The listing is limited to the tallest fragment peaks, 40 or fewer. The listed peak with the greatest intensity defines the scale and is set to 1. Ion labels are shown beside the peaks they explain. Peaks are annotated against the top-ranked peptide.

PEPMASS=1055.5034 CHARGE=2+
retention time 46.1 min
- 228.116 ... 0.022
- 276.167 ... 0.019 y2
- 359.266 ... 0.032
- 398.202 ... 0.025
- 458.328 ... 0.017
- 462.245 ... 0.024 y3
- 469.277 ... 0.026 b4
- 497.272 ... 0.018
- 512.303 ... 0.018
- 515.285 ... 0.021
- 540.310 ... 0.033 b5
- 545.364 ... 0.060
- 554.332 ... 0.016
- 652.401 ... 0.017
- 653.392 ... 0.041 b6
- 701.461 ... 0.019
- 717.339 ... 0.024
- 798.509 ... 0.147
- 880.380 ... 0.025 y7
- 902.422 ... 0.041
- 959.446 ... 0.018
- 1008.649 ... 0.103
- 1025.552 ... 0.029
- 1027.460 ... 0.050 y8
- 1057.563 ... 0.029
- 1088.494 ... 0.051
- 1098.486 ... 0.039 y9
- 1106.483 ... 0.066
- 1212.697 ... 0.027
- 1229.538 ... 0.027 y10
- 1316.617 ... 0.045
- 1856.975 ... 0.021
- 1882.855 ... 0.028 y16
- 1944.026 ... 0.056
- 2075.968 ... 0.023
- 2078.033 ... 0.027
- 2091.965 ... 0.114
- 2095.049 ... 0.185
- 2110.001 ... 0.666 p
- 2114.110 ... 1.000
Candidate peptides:
#1 VQLQALNNMAFSDSEWTR	0.90
Formula: C91H140N26O30S
Bonds covered: 10 of 17
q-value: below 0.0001
Protein match: Type I restriction enzyme endonuclease subunit (Fjoh_4396, A5FBL4)
Organism: Flavobacterium johnsoniae
Observed mass: 2108.992 Da
Stretches of unproven order: V1-Q2, L3-Q4, S12-E15, T17-R18

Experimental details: Organism: Flavobacterium johnsoniae. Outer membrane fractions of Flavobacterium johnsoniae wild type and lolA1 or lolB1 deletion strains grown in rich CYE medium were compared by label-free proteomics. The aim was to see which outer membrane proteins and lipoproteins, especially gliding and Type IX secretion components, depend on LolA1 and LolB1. Protease used: trypsin. Acquired on timsTOF Pro.